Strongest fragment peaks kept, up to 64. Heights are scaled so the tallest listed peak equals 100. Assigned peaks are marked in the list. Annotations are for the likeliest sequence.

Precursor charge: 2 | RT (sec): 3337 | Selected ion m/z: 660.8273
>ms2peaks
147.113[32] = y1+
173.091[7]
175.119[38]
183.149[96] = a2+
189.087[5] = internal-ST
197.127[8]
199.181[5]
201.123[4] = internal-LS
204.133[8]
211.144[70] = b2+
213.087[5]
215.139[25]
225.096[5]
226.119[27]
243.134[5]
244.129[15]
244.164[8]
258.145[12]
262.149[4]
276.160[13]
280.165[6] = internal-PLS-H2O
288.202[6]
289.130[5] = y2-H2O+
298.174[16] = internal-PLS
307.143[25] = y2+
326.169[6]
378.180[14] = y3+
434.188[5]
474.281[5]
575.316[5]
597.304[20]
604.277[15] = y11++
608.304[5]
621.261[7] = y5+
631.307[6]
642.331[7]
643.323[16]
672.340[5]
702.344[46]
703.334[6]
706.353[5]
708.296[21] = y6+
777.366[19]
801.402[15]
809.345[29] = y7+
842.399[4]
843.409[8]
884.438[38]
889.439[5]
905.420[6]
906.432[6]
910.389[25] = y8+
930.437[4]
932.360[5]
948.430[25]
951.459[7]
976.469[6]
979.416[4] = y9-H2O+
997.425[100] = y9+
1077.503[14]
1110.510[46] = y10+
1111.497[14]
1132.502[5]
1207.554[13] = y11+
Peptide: LPLSTTSNEAC[Carbamidomethyl]K
Confidence: confident, 99%
PTMs: carbamidomethylation on C11; Calculated mass: 1319.6391 Da; Precursor error: +0.7 ppm; Matched intensity: 51%; Bonds covered: 10 of 11; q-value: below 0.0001; Protein match: Tetratricopeptide repeat protein 38 (TTC38, Q5R3I4); Residues: 18-29; Organism: Homo sapiens; Neutral mass: 1319.640 Da

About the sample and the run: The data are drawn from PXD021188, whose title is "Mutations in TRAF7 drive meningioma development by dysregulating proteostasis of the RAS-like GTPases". Source organism: Homo sapiens. The protease used was trypsin. Note that the instrument was Q Exactive HF.